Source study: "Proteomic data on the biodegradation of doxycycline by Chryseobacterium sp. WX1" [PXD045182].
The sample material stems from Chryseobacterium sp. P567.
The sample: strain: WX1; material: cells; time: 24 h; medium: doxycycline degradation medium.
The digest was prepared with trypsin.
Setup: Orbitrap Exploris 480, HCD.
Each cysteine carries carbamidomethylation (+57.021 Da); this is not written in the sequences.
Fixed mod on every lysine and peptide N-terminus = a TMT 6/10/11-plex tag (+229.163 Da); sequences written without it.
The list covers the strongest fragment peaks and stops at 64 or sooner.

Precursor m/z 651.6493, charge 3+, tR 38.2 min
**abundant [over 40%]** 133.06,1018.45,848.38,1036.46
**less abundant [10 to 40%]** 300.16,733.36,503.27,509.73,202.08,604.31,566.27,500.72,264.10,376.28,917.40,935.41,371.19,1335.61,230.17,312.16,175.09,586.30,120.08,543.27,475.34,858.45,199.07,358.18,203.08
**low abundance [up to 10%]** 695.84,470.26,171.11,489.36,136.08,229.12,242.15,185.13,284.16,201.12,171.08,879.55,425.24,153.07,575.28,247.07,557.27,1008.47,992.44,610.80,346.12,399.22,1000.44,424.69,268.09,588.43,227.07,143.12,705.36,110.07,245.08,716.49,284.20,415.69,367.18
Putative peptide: SGETEDSTIADLAVAMN
Conf.: very high
Molecular formula: C77[13C]4H134N19[15N]O33S
Precursor error: +0.7 ppm
Explained intensity: 63%
Bond coverage: 9 of 16
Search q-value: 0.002
Observed mass: 1951.926 Da
Residues the ladder does not order: S1-E3, I9-D11, L12-A15
Assigned peaks: 133.06 = y1; 143.12 = AV-28 internal; 171.11 = AV internal; 175.09 = AM-28 internal; 185.13 = IA internal; 201.12 = DL-28 internal; 203.08 = AM internal; 227.07 = ED-18 internal; 229.12 = DL internal; 230.17 = cleaved tag; 242.15 = AVA internal; 245.08 = ED internal; 247.07 = y2-17; 264.10 = y2; 284.20 = LAV internal; 300.16 = IAD internal; 346.12 = TED internal; 371.19 = ADLA internal; 399.22 = DLAV internal; 503.27 = b3; 586.30 = b4-18; 604.31 = b4; 705.36 = a5; 733.36 = b5; 848.38 = b6; 917.40 = b7-18; 935.41 = b7; 1008.47 = a8; 1018.45 = b8-18; 1036.46 = b8; 1335.61 = b11